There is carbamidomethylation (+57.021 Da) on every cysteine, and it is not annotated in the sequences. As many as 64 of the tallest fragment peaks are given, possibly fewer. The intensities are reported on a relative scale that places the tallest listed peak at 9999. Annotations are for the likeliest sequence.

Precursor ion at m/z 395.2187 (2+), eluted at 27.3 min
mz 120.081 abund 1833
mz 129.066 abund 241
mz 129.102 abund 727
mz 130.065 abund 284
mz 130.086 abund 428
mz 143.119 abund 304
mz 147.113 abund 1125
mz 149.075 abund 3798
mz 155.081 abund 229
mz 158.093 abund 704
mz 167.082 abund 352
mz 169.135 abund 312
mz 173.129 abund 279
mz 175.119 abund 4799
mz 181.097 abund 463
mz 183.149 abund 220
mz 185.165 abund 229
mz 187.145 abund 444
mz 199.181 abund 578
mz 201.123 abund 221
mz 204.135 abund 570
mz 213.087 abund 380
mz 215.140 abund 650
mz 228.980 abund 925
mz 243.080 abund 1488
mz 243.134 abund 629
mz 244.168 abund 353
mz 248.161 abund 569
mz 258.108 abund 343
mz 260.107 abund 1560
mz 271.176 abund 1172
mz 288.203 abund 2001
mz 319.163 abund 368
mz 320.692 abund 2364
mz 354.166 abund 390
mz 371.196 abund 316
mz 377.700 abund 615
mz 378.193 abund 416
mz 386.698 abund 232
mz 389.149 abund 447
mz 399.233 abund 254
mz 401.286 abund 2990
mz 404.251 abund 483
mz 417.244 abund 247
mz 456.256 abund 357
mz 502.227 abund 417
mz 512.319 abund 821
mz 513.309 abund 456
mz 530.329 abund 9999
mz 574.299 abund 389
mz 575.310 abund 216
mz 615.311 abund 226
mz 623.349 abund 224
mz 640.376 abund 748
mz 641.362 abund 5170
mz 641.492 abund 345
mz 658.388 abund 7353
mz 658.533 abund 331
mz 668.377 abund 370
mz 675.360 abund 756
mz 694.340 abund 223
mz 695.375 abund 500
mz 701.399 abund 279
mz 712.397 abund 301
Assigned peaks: 175.119 = y1 +R, 288.203 = y2 +L, 258.108 = b3 +GGE[Methyl], 371.196 = b4 +L, 502.227 = b5 +M, 615.311 = b6 +L, 158.093 = y1-17, 271.176 = y2-17, 386.698 = precursor-17(2+)
Putative peptide: GGE[Methyl]LMLR (confidence 80%); or other (confidence 20%)
Precursor neutral mass: 788.423 Da

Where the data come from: Protease for the digest: trypsin. Acquired on Orbitrap Exploris 480 with HCD.